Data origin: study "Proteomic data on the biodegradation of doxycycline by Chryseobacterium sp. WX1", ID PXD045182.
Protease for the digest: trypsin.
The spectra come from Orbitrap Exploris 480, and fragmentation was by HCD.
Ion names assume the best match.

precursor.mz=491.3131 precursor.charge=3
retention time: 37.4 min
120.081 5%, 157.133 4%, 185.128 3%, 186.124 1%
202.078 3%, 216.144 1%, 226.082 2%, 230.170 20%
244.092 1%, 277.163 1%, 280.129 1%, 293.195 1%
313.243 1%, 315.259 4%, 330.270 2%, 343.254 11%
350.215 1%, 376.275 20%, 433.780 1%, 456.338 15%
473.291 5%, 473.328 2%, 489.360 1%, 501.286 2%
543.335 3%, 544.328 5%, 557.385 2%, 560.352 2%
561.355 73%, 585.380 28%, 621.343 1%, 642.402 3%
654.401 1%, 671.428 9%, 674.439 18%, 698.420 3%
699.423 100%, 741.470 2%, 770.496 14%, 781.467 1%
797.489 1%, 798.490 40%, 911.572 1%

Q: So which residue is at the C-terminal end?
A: That is lysine (K).

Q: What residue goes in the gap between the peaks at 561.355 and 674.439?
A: The match is leucine or isoleucine (L/I): gap 113.084, residue mass 113.084.

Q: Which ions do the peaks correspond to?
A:
- 157.133: int. IA-CO
- 185.128: int. IA
- 226.082: int. EN-H2O
- 230.170: cleaved tag
- 244.092: int. EN
- 315.259: a1
- 343.254: b1
- 376.275: y1
- 456.338: b2
- 473.291: y2-NH3
- 544.328: y3-NH3
- 557.385: a3
- 561.355: y3
- 585.380: b3
- 671.428: a4
- 674.439: y4
- 699.423: b4
- 770.496: a5
- 781.467: b5-NH3
- 798.490: b5
- 911.572: b6

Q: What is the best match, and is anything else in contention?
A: (+229.16)-ILENVIANK(+229.16), 99%

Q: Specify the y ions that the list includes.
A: y1, y3 and y4.

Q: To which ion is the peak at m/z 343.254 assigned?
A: The peak at m/z 343.254 comes from b1, that is, the first residue (I), charge 1+.

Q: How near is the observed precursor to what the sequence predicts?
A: Computed m/z 491.3131, giving -0.1 ppm error.